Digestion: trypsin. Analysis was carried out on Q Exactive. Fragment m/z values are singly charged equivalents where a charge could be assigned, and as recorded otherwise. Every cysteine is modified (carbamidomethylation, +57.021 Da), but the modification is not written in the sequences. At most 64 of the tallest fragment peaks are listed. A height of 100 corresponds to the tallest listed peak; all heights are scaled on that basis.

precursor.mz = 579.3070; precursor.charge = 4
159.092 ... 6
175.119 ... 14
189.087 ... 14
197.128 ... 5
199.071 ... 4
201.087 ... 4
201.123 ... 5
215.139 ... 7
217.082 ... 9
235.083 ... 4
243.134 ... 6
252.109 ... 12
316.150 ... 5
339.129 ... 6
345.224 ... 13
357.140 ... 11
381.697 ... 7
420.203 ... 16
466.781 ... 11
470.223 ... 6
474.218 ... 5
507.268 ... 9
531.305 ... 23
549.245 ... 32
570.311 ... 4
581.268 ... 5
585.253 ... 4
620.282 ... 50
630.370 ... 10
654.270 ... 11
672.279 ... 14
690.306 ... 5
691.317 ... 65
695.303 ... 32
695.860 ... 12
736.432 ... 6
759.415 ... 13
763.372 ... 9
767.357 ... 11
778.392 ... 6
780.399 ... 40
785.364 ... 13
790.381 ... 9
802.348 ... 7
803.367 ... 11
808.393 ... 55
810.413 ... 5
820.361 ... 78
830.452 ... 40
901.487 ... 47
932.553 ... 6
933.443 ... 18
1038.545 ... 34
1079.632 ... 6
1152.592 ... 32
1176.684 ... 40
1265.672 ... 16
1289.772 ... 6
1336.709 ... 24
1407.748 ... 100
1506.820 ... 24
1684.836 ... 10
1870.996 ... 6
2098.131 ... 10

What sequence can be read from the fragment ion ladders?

Neutral mass 2313.199 Da (precursor m/z 579.3070, 4+).

y ions in order from the C-terminus, measured from water plus a proton (19.018):
y1 175.119: +156.101 = R
y3 345.224: +170.105 = perhaps A + V, or G + L/I (order unknown)
y4 531.305: +186.081 = W
y5 630.370: +99.065 = V
y6 759.415: +129.045 = E
y7 830.452: +71.037 = A
y8 901.487: +71.035 = A
y9 1038.545: +137.058 = H
y10 1152.592: +114.047 = N
y11 1265.672: +113.080 = L/I
y12 1336.709: +71.037 = A
y13 1407.748: +71.039 = A
y14 1506.820: +99.072 = V
y? 1870.996: +364.176 = a stretch of undetermined residues
y? 2098.131: +227.135 = perhaps A + R, or L/I + N, or Q + V (order unknown)
Last y ion to whole peptide (MH+): 216.08 = perhaps D + T, or E + S (order unknown)

Stepping through the b ions from the N-terminus, beginning from a proton (1.007):
b2 217.082: +216.075 = perhaps D + T, or E + S (order unknown)
b? 581.268: +364.186 = a stretch of undetermined residues
b? 695.303: +114.035 = N
b? 808.393: +113.090 = L/I
b? 1684.836: +876.443 = a stretch of undetermined residues

Given the precursor mass, the b ion at 581.268 and the y ion at 1870.996 break bonds that are 137.05 apart: H

That gives [216.075 Da][227.135 Da]HNLVAALNHAAEVW[170.105 Da]R; these steps do not settle the rest. Mass does not tell L from I, so L stands for either.

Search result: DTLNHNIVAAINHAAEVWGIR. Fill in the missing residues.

The gap of 216.075 is DT, calculated 216.075.
The gap of 227.135 is LN, calculated 227.127.
The gap of 170.105 is GI, calculated 170.106.
Its calculated mass is 2313.198 Da, and the precursor gives 2313.199.

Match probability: 99%
Marked peaks: y13 (1407.748), b7 (808.393), y8 (901.487), y7 (830.452), a7 (780.399), y9 (1038.545), b6 (695.303), y10 (1152.592), y14 (1506.820), y12 (1336.709), y4 (531.305), y11 (1265.672), y1 (175.119), a2 (189.087), y3 (345.224), y6 (759.415), y13-NH3++ (695.860), NH internal (252.109), y5 (630.370), y19 (2098.131), b16 (1684.836), b7-H2O (790.381), b2 (217.082), TL internal (215.139), imm. W (159.092), y17 (1870.996), b5 (581.268), TL-H2O internal (197.128), b2-H2O (199.071), AE internal (201.087)